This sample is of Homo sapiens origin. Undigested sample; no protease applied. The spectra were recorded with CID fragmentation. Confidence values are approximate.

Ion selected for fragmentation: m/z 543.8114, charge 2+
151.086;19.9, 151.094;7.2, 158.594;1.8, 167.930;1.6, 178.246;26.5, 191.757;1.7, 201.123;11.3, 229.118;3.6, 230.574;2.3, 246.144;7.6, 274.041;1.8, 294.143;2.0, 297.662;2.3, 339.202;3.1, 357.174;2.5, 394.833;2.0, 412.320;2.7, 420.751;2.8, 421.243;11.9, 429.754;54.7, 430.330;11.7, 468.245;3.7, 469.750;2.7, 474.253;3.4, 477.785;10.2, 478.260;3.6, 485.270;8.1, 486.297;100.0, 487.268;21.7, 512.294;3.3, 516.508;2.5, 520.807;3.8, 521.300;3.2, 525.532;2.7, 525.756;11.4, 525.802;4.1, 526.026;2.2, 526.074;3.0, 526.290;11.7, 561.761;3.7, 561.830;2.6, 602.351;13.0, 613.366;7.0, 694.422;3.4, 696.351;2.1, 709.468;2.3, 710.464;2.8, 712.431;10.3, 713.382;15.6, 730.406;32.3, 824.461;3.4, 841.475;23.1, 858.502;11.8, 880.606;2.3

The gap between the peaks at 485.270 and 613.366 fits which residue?
Subtraction gives 128.096, which matches the residue mass of lysine (K) (128.095).

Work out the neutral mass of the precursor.
Result 1085.608 Da; calc: (m/z − 1.00728) × 2.

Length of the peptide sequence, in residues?
Peptide length = 9 residues.

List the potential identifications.
DLKQKVENL [0.99]

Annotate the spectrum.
{"y8^2": 486.297, "y7^2": 429.754, "y6": 730.406, "b7": 841.475, "y6-17": 713.382, "y5": 602.351, "b7^2": 421.243, "y7": 858.502, "a2": 201.123, "b6": 712.431, "y8-17^2": 477.785, "b4": 485.270, "y2": 246.144, "b5": 613.366, "b4-17": 468.245, "b2": 229.118, "b8^2": 478.260, "y4": 474.253, "b6-18": 694.422, "b3-18": 339.202, "y7-18^2": 420.751, "b8-17^2": 469.750, "y3-18": 357.174}